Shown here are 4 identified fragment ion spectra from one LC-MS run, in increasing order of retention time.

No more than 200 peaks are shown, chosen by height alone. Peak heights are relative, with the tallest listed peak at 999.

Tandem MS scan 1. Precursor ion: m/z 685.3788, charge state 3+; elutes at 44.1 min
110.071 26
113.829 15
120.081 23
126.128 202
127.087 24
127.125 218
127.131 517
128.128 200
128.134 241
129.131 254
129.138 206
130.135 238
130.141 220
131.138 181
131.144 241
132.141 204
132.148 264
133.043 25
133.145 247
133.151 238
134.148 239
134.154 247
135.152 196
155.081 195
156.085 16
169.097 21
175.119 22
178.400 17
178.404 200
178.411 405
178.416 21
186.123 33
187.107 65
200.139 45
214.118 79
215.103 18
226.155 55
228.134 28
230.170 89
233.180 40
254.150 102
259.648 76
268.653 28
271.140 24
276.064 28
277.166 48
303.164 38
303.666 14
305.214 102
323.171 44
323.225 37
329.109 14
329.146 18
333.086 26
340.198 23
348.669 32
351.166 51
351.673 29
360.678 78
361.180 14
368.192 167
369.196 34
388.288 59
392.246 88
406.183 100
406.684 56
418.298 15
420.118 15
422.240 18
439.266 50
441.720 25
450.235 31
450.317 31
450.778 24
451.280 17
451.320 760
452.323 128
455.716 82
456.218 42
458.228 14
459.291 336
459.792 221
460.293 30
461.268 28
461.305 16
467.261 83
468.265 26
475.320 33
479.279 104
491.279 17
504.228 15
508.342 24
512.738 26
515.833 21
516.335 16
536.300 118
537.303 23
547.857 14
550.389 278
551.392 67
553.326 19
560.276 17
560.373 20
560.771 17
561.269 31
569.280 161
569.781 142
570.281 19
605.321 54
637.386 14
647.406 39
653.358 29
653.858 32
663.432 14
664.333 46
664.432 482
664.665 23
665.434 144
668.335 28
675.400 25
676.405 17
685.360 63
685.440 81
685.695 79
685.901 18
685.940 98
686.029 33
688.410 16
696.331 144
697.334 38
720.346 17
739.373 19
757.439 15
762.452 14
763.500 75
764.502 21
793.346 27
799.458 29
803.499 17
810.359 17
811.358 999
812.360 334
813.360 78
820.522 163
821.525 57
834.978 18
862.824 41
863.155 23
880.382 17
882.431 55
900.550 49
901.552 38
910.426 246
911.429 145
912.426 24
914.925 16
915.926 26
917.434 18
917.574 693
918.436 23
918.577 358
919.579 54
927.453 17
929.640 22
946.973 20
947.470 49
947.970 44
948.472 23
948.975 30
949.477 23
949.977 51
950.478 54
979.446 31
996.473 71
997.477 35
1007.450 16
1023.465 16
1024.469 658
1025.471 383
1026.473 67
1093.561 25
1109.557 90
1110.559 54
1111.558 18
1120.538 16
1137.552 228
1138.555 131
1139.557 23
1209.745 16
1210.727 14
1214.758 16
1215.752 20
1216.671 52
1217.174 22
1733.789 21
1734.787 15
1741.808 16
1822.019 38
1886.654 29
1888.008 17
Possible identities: {"(tmtpro)-SSGC(cam)DVNLPGVNVK(tmtpro)": "99%"}
Fragment annotation: 451.32 y1, 550.39 y2, 664.43 y3, 763.50 y4, 820.52 y5, 917.57 y6, 459.29 y6 2+, 515.83 y7 2+, 392.25 b1, 479.28 b2, 536.30 b3, 696.33 b4, 811.36 b5, 910.43 b6, 1024.47 b7, 1137.55 b8, 647.41 y3-NH3, 803.50 y5-NH3, 900.55 y6-NH3, 450.78 y6-NH3 2+, 461.27 b2-H2O, 793.35 b5-H2O, 1007.45 b7-NH3, 668.34 a4, 882.43 a6, 996.47 a7, 1109.56 a8, 127.09 int. PG-CO, 155.08 int. PG, 186.12 int. VN-CO, 187.11 int. DV-CO, 200.14 int. NL-CO, 214.12 int. VN, 215.10 int. DV, 228.13 int. NL, 254.15 int. PGV, 271.14 int. GVN, 276.06 int. C(cam)D, 329.15 int. DVN, 333.09 int. GC(cam)D, 368.19 int. PGVN, 420.12 int. SGC(cam)D, 467.26 int. PGVNV, 133.04 imm. C(cam), 305.21 intact tag, 126.13 reporter, 127.13 reporter, 127.13 reporter, 128.13 reporter, 128.13 reporter, 129.13 reporter, 129.14 reporter, 130.14 reporter, 130.14 reporter, 131.14 reporter, 131.14 reporter, 132.14 reporter, 132.15 reporter, 133.15 reporter, 133.15 reporter, 134.15 reporter, 134.15 reporter, 135.15 reporter, 156.09 int. PG iso1, 369.20 int. PGVN iso1, 451.28 y6-NH3 2+ iso1, 452.32 y1 iso1, 459.79 y6 2+ iso1, 460.29 y6 2+ iso2, 468.27 int. PGVNV iso1, 516.34 y7 2+ iso1, 537.30 b3 iso1, 551.39 y2 iso1, 665.43 y3 iso1, 697.33 b4 iso1, 764.50 y4 iso1, 812.36 b5 iso1, 813.36 b5 iso2, 821.53 y5 iso1, 901.55 y6-NH3 iso1, 911.43 b6 iso1, 912.43 b6 iso2, 918.58 y6 iso1, 919.58 y6 iso2, 997.48 a7 iso1, 1025.47 b7 iso1, 1026.47 b7 iso2, 1110.56 a8 iso1, 1111.56 a8 iso2, 1138.56 b8 iso1, 1139.56 b8 iso2

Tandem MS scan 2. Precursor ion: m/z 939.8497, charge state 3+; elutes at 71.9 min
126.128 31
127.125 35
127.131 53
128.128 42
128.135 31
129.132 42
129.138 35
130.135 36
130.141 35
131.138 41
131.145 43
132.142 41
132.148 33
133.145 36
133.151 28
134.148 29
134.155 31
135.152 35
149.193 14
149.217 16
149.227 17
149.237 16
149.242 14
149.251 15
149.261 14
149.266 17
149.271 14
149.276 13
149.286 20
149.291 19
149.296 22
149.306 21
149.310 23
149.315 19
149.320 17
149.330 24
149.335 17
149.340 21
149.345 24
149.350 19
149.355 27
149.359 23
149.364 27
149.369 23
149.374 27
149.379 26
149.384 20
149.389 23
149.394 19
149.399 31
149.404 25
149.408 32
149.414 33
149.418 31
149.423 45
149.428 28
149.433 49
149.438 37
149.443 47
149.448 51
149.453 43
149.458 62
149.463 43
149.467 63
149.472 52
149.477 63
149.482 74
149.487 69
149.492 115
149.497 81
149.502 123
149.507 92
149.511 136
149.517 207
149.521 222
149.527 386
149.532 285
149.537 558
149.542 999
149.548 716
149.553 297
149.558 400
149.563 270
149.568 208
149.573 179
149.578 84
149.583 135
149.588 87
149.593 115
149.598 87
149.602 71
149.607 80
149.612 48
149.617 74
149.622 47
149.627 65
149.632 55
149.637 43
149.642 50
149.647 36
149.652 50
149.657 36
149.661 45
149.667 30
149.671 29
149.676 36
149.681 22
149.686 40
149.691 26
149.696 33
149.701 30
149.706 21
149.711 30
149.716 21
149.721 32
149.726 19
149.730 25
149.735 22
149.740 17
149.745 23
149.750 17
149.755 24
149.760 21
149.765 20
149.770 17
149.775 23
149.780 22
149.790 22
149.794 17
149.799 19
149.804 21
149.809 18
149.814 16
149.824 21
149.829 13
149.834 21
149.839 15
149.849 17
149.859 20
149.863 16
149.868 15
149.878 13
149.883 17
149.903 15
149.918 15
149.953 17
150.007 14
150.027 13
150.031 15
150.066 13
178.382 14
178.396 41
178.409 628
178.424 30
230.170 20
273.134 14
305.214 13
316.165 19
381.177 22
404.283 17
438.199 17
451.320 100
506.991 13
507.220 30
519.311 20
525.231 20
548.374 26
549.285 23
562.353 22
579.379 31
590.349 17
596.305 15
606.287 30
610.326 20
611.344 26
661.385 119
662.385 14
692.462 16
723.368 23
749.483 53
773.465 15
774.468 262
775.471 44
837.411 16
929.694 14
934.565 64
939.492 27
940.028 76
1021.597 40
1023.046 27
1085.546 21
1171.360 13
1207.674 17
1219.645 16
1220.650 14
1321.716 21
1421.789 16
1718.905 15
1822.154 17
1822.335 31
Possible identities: {"(tmtpro)-VDAALPPGEGSVVNWSGQGLQK(tmtpro)": "90%"}
Fragment annotation: 451.32 y1, 579.38 y2, 692.46 y3, 749.48 y4, 934.57 y6, 1021.60 y7, 1207.67 y8, 1321.72 y9, 404.28 b1, 519.31 b2, 590.35 b3, 661.39 b4, 774.47 b5, 562.35 a3, 305.21 intact tag, 126.13 reporter, 127.13 reporter, 127.13 reporter, 128.13 reporter, 128.14 reporter, 129.13 reporter, 129.14 reporter, 130.14 reporter, 130.14 reporter, 131.14 reporter, 131.15 reporter, 132.14 reporter, 132.15 reporter, 133.15 reporter, 133.15 reporter, 134.15 reporter, 134.16 reporter, 135.15 reporter, 662.39 b4 iso1, 775.47 b5 iso1

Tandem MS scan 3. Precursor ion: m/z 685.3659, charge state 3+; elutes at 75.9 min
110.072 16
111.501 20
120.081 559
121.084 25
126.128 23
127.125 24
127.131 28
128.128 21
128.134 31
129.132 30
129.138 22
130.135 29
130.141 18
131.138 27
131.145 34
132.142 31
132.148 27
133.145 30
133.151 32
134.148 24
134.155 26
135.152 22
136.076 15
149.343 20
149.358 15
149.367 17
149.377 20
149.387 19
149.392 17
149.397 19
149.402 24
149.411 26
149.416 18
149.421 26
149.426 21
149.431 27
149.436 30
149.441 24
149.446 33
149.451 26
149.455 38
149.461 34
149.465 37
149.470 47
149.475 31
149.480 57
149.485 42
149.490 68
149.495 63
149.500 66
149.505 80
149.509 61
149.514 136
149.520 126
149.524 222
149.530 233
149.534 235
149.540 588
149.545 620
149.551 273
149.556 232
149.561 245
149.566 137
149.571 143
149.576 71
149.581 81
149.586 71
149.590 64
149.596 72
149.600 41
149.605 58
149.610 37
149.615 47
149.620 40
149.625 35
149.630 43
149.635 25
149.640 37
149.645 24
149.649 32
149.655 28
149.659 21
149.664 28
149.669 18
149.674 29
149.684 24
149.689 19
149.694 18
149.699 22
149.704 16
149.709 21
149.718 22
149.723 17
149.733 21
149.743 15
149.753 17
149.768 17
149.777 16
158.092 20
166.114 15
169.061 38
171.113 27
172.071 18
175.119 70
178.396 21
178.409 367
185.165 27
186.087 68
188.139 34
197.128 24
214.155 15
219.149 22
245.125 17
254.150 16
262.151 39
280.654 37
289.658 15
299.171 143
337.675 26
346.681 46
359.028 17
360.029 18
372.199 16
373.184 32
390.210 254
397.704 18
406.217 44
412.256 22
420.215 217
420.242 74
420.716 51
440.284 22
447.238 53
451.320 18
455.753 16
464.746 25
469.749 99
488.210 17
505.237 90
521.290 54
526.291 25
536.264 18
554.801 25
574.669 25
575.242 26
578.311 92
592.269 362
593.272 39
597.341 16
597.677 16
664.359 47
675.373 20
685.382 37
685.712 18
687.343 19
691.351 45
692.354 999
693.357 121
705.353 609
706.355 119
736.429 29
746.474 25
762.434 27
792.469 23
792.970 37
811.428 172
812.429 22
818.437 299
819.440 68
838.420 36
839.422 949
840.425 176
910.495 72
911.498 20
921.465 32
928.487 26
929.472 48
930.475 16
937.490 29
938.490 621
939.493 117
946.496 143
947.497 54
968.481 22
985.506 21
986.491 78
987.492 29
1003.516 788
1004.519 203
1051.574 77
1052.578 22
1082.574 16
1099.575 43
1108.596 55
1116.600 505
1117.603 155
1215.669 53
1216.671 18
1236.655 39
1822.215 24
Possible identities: {"(tmtpro)-DTGNFVIGQILSDQSR": "99%"}
Fragment annotation: 175.12 y1, 262.15 y2, 390.21 y3, 505.24 y4, 592.27 y5, 705.35 y6, 818.44 y7, 946.50 y8, 1003.52 y9, 1116.60 y10, 1215.67 y11, 420.24 b1, 521.29 b2, 578.31 b3, 692.35 b4, 839.42 b5, 938.49 b6, 1051.57 b7, 1108.60 b8, 1236.66 b9, 158.09 y1-NH3, 245.13 y2-NH3, 372.20 y3-H2O, 373.18 y3-NH3, 488.21 y4-NH3, 575.24 y5-NH3, 687.34 y6-H2O, 928.49 y8-H2O, 929.47 y8-NH3, 464.75 y8-H2O 2+, 985.51 y9-H2O, 986.49 y9-NH3, 1099.58 y10-NH3, 921.47 b6-NH3, 664.36 a4, 811.43 a5, 910.50 a6, 171.11 int. IG, 172.07 int. GN, 186.09 int. GQ, 299.17 int. IGQ, 412.26 int. IGQI, 120.08 imm. F, 126.13 reporter, 127.13 reporter, 127.13 reporter, 128.13 reporter, 128.13 reporter, 129.13 reporter, 129.14 reporter, 130.14 reporter, 130.14 reporter, 131.14 reporter, 131.15 reporter, 132.14 reporter, 132.15 reporter, 133.15 reporter, 133.15 reporter, 134.15 reporter, 134.16 reporter, 135.15 reporter, 121.08 imm. F iso1, 593.27 y5 iso1, 693.36 b4 iso1, 706.36 y6 iso1, 812.43 a5 iso1, 819.44 y7 iso1, 840.43 b5 iso1, 911.50 a6 iso1, 930.48 y8-NH3 iso1, 939.49 b6 iso1, 947.50 y8 iso1, 987.49 y9-NH3 iso1, 1004.52 y9 iso1, 1052.58 b7 iso1, 1117.60 y10 iso1, 1216.67 y11 iso1

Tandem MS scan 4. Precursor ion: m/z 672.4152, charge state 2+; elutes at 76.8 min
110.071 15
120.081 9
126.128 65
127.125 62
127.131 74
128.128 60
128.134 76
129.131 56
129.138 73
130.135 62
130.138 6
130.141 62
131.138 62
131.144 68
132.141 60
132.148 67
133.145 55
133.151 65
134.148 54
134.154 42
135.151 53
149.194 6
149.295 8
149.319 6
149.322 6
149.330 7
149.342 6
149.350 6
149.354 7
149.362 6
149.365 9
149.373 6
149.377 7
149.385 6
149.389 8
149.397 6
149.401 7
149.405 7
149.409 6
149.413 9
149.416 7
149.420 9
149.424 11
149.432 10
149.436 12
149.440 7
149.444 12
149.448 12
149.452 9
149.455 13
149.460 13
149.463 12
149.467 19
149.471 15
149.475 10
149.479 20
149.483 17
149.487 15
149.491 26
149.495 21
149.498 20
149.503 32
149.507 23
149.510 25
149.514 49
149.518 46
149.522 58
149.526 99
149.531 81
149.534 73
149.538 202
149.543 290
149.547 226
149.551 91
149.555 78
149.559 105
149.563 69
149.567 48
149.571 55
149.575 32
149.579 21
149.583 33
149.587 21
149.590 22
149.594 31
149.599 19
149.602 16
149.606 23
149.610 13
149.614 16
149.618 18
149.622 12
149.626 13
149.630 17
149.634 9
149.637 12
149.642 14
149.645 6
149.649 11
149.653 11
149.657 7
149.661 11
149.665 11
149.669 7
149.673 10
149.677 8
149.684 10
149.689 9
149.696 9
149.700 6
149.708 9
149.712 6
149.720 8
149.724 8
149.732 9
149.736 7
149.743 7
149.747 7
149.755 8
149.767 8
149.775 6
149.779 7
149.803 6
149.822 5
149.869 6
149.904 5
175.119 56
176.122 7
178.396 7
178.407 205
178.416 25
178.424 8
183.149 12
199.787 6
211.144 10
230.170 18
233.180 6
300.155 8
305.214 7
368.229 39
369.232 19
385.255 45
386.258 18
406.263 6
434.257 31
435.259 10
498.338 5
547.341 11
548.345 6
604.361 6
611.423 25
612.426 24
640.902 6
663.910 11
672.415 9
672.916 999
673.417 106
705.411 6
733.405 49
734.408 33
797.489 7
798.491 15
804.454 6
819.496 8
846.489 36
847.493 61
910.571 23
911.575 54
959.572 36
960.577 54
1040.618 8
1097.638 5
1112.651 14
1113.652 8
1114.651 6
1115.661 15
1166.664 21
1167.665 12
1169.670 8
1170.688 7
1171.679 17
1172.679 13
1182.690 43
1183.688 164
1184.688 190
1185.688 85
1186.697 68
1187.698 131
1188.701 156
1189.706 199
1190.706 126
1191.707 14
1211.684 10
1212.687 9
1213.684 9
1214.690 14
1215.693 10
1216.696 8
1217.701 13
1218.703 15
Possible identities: {"(tmtpro)-ELGELIPLR": "90%"}
Fragment annotation: 175.12 y1, 385.26 y3, 498.34 y4, 611.42 y5, 797.49 y7, 910.57 y8, 434.26 b1, 547.34 b2, 604.36 b3, 733.41 b4, 846.49 b5, 959.57 b6, 368.23 y3-NH3, 406.26 a1, 705.41 a4, 672.42 prec 2+, 305.21 intact tag, 126.13 reporter, 127.13 reporter, 127.13 reporter, 128.13 reporter, 128.13 reporter, 129.13 reporter, 129.14 reporter, 130.14 reporter, 130.14 reporter, 130.14 reporter, 131.14 reporter, 131.14 reporter, 132.14 reporter, 132.15 reporter, 133.15 reporter, 133.15 reporter, 134.15 reporter, 134.15 reporter, 135.15 reporter, 176.12 y1 iso1, 369.23 y3-NH3 iso1, 386.26 y3 iso1, 435.26 b1 iso1, 548.35 b2 iso1, 734.41 b4 iso1

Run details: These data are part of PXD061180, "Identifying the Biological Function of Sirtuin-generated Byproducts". The sample under study is from Homo sapiens. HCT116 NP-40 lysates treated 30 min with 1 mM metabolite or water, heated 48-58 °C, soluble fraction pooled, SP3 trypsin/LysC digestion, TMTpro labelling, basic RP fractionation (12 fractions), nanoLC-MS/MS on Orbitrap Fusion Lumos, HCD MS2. Sample details: strain: HCT116; material: cell lysate; extract: soluble fraction after 48-58 °C heat gradient; multiplexed treatments: water control, O-acetyl-ADP-ribose, ADP-ribose, nicotinamide, NAD, AMP (1 mM each). Digest: trypsin. Run on Orbitrap Fusion Lumos, fragmented with HCD.